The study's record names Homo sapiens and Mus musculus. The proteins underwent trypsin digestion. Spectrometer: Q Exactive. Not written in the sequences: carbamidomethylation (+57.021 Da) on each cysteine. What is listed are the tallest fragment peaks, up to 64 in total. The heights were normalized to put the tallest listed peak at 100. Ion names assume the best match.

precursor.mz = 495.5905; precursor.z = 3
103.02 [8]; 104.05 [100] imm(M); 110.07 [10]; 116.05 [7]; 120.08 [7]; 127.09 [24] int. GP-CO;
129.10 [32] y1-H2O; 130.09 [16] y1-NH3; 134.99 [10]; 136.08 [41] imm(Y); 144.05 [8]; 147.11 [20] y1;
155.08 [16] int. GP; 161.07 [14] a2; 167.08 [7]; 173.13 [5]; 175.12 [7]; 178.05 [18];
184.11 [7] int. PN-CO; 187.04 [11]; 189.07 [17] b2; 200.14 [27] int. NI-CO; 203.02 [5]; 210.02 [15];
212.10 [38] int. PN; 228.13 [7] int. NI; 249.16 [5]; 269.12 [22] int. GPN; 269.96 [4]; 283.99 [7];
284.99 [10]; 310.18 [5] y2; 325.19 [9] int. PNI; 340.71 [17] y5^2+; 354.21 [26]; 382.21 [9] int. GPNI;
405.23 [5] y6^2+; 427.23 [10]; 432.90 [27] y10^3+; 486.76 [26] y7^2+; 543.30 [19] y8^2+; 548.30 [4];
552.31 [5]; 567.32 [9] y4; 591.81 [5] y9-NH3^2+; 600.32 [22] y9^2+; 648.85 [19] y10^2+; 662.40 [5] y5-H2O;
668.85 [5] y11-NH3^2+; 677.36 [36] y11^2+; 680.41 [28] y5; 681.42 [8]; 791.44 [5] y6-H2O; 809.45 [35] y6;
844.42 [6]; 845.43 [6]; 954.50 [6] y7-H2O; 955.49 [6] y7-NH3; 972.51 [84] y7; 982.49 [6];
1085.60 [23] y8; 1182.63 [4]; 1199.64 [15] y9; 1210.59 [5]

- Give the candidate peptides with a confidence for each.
  MGPNIYELRTYK
Posterior probability: 0.99